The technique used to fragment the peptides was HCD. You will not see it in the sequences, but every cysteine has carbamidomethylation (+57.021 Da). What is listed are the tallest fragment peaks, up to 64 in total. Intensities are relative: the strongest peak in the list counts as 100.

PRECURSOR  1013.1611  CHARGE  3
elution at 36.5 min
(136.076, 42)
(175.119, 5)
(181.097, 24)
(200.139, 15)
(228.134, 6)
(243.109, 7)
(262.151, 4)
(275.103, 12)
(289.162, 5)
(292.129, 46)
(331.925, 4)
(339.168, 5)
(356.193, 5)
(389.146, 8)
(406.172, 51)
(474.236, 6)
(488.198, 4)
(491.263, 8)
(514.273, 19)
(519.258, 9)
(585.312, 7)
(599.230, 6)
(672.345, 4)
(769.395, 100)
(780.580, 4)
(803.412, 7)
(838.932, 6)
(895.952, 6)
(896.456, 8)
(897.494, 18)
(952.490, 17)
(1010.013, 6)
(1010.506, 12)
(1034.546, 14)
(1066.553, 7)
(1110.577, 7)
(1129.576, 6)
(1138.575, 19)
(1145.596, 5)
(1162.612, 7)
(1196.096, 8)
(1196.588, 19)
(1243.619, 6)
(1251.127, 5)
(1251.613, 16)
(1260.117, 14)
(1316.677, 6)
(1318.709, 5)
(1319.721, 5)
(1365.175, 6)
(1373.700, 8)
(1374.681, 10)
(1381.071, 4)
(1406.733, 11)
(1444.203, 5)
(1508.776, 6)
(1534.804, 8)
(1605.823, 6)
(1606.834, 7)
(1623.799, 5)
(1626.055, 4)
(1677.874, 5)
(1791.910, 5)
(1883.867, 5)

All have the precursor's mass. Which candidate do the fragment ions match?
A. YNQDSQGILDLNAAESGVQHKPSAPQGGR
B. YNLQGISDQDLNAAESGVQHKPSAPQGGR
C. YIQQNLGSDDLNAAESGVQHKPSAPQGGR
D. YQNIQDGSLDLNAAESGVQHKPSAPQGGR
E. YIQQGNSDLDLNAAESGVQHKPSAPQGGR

It's D: YQNIQDGSLDLNAAESGVQHKPSAPQGGR. Ion matches (b and y): 19 for A, 18 for B, 17 for C, 25 for D and 17 for E.

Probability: 99%
Peak annotations:
- y8, 769.395
- b3, 406.172
- b2, 292.129
- immonium Y, 136.076
- y5, 514.273
- y23^2, 1138.575
- y24^2 iso1, 1196.588
- y9, 897.494
- y19^2, 952.490
- y25-17^2, 1251.613
- int NI-28, 200.139
- y10, 1034.546
- y25^2, 1260.117
- y20^2 iso1, 1010.506
- b2-17, 275.103
- b4, 519.258
- y24^2, 1196.096
- a4, 491.263
- y18^2 iso1, 896.456
- b3-17, 389.146
- y27^2, 1373.700
- y11, 1162.612
- y21^2, 1066.553
- y16^2, 803.412
- y6, 585.312
- int QN, 243.109
- y16 iso1, 1606.834
- y27-17^2, 1365.175
- y17^2, 838.932
- y18^2, 895.952
- y26^2, 1316.677
- y23-18^2, 1129.576
- y20^2, 1010.013
- int NI, 228.134
- y16, 1605.823
- y13 iso1, 1319.721
- y13, 1318.709
- y11-17, 1145.596
- y25-18^2, 1251.127
- y3, 289.162
- y1, 175.119
- int QNI, 356.193
- y7, 672.345